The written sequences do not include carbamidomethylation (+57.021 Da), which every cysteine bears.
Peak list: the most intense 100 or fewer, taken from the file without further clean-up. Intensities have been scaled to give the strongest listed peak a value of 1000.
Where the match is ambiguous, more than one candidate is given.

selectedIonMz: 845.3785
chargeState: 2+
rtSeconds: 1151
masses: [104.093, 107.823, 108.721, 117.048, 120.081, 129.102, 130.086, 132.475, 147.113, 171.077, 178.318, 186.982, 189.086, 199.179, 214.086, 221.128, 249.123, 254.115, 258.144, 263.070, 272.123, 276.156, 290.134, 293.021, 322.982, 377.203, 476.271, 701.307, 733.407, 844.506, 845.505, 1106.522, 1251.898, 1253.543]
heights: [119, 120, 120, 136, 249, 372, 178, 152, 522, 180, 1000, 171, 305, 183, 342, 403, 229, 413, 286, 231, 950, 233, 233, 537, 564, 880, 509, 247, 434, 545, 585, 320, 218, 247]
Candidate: STTFM(ox)DEEGSIVTEK
Est. probability: 0.99
Precursor mass error: -1.6 ppm
Explained intensity: 53%
Observed mass: 1688.742 Da
Labelled peaks: y1 147.113, y2 276.156, y3 377.203, y4 476.271, y7 733.407, y10 1106.522, b2 189.086, b3 290.134, y1-H2O 129.102, y1-NH3 130.086, y2-H2O 258.144, b2-H2O 171.077, b3-H2O 272.123, int(TF-CO) 221.128, int(TF) 249.123, int(M(ox)D) 263.070, Imm-F 120.081

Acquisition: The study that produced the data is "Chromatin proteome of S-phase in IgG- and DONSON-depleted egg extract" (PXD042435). The biological source of the sample is Xenopus laevis. Recorded for this sample: material: egg extract replicating chromatin; fraction: band 08. The protein sample was treated with trypsin for digestion. Source instrument: Orbitrap Fusion Lumos.